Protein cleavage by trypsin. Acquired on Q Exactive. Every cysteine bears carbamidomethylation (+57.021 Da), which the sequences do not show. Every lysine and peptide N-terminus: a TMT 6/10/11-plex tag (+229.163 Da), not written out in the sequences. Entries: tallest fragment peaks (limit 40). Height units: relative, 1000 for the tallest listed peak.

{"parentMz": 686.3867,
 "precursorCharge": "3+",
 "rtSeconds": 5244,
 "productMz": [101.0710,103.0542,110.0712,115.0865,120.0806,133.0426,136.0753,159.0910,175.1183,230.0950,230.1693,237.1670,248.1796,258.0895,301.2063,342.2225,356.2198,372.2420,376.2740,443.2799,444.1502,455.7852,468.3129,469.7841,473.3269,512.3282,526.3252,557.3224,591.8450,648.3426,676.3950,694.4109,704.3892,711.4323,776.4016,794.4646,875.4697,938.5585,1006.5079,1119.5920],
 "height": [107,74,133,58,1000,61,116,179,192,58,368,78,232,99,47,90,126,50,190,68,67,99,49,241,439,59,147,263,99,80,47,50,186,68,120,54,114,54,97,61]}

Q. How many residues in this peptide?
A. Peptide length = 15 residues.

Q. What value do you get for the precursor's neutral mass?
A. By the relation M = (m/z − 1.00728) × 3, M is 2056.138 Da.

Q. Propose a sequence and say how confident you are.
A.
#1 RVPEVQLMVQSSWLR - near certain

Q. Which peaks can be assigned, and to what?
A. 101.0710 = imm(Q) | 159.0910 = imm(W) | 175.1183 = y1 | 230.1693 = tag ion | 356.2198 = b4++ | 468.3129 = b2-NH3 | 469.7841 = b6++ | 526.3252 = b7++ | 591.8450 = b8++ | 648.3426 = y5 | 694.4109 = b4-NH3 | 711.4323 = b4 | 776.4016 = y6 | 875.4697 = y7 | 938.5585 = b6 | 1006.5079 = y8 | 1119.5920 = y9